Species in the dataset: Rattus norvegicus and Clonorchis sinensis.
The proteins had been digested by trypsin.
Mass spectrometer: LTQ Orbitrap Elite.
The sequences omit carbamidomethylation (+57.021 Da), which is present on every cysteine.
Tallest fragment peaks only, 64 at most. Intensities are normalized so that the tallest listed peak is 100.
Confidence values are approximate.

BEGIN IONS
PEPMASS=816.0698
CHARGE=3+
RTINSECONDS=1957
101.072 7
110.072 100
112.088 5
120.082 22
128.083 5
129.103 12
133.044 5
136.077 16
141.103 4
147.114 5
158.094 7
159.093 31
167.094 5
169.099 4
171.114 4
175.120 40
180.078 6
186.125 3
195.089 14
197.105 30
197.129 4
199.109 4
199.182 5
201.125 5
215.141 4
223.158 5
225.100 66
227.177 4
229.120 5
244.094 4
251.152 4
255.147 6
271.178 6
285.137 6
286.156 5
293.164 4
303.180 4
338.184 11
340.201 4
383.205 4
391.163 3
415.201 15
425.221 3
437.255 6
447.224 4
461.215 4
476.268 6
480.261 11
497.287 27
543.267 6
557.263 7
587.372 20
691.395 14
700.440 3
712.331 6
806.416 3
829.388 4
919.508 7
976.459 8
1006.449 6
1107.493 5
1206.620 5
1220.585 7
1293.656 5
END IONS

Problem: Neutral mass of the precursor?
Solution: Using (m/z − 1.00728) × 3, the mass is 2445.188 Da.

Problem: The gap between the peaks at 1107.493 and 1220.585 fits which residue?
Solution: The gap comes to 113.092. The residue that fits is leucine or isoleucine (L/I), residue mass 113.084.

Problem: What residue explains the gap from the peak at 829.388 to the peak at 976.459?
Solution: A residue mass of 147.068, that of phenylalanine (F), matches the observed gap of 147.071.

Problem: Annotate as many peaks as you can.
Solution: 175.12 y1 +R | 303.18 y3 +AG | 497.29 y5 +PP | 1006.45 y9 | 1107.49 y10 +T | 1220.59 y11 +L | 195.09 b2 +HG | 829.39 b7 | 415.20 b7(2+) | 976.46 b8 +F | 557.26 b9(2+) +H | 158.09 y1-NH3 | 286.16 y3-NH3 | 383.21 y4-NH3 | 480.26 y5-NH3 | 167.09 a2 | 141.10 internal-PA-CO | 169.10 internal-PA | 186.13 internal-GK | 197.13 internal-LT-H2O | 199.18 internal-LL-CO | 215.14 internal-LT | 223.16 internal-HL-CO | 227.18 internal-LL | 251.15 internal-HL | 285.14 internal-FH | 110.07 immonium H | 112.09 immonium R-NH3 | 120.08 immonium F | 133.04 immonium C(cam) | 136.08 immonium Y

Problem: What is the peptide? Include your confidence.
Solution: HGKEDYVFHLLTGYCEPPAGR
ID confidence: 0.99

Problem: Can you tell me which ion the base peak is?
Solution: Ion immonium H is the peak at m/z 110.072: the immonium ion of histidine.